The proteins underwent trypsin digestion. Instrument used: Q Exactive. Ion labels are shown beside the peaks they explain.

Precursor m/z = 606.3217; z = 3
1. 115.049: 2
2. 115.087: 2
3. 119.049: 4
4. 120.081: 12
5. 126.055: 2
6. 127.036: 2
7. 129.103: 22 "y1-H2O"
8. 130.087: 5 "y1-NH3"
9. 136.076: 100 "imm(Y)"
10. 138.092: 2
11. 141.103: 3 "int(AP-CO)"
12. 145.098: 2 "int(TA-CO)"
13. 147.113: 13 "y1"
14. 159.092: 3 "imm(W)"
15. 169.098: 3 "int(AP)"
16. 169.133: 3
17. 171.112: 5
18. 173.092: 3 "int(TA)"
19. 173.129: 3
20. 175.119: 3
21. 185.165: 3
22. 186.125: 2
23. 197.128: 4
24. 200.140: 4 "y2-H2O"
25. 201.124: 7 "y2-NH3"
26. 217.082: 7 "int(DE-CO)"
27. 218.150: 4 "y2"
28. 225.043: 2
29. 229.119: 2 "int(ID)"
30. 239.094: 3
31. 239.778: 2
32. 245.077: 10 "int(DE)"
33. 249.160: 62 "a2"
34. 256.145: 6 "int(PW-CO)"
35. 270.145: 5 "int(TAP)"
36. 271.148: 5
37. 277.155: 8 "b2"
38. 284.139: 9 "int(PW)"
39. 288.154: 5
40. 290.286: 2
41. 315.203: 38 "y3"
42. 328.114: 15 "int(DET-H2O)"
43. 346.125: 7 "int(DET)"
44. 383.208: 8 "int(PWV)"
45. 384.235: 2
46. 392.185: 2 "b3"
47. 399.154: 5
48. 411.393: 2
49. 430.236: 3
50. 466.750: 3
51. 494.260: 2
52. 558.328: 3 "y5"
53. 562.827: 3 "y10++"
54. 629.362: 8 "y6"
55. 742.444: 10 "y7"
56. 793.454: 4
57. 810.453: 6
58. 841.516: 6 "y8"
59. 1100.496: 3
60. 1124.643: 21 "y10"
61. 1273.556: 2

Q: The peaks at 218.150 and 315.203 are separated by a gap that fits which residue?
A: The gap comes to 97.053. The residue that fits is proline (P), residue mass 97.053.

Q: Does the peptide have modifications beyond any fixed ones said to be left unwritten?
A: No modifications to list.

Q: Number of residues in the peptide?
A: A total of 16 residues.

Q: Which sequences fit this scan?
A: YIDETAPWVLAKDPAK
Certainty: 0.99

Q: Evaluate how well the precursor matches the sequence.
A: Calc. m/z 606.3208, error +1.4 ppm.

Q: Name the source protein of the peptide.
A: Methionine--tRNA ligase (metG, P37465), residues 437 to 452.

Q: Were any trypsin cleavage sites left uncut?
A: 1 missed, following K12.